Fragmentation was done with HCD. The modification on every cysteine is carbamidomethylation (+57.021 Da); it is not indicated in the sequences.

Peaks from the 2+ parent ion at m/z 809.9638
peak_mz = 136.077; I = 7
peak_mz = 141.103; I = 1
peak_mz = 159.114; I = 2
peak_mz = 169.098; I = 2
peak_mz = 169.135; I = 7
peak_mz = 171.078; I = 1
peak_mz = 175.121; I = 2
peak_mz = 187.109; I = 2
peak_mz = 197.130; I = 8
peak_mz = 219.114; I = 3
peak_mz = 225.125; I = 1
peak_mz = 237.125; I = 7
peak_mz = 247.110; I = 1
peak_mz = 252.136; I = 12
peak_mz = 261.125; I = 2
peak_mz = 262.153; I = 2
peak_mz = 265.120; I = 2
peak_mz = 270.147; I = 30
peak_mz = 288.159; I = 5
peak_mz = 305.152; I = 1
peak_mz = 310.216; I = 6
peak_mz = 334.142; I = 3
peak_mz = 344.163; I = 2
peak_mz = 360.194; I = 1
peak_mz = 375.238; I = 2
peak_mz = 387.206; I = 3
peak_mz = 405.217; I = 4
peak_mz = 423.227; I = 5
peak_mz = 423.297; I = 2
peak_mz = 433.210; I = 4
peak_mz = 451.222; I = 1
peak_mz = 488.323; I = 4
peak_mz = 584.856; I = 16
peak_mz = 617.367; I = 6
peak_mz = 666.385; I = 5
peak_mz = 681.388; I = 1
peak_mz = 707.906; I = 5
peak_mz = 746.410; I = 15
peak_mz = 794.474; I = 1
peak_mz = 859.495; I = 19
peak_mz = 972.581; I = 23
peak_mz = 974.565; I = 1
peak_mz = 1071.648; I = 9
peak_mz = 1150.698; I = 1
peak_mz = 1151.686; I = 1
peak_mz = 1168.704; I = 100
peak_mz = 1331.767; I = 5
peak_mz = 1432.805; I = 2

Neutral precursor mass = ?
The value is 1617.913 Da, the product of (m/z − 1.00728) and 2.

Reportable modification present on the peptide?
The answer is no.

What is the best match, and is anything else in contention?
VSTYPVLIEELLSR
ID confidence: confident
Close rivals: none

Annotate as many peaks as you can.
y1 (175.121) | y2 (262.153) | y3 (375.238) | y4 (488.323) | y5 (617.367) | y6 (746.410) | y7 (859.495) | y8 (972.581) | y9 (1071.648) | y10 (1168.704) | y10^2+ (584.856) | y11 (1331.767) | y11^2+ (666.385) | y12 (1432.805) | b2 (187.109) | b3 (288.159) | b4 (451.222) | y10-H2O (1150.698) | y10-NH3 (1151.686) | y12-H2O^2+ (707.906) | b2-H2O (169.098) | b3-H2O (270.147) | b4-H2O (433.210) | a2 (159.114) | a4 (423.227) | int PV-CO (169.135) | int PV (197.130) | int TY-CO (237.125) | int TY-H2O (247.110) | int YP (261.125) | int TY (265.120) | int PVL (310.216) | int YPV (360.194) | int PVLI (423.297) | int PVLIEE (681.388) | imm Y (136.077)

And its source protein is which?
Dipeptidase 2 (DPEP2, Q9H4A9), residues 365 to 378; it is shared, with other genes numbering 1.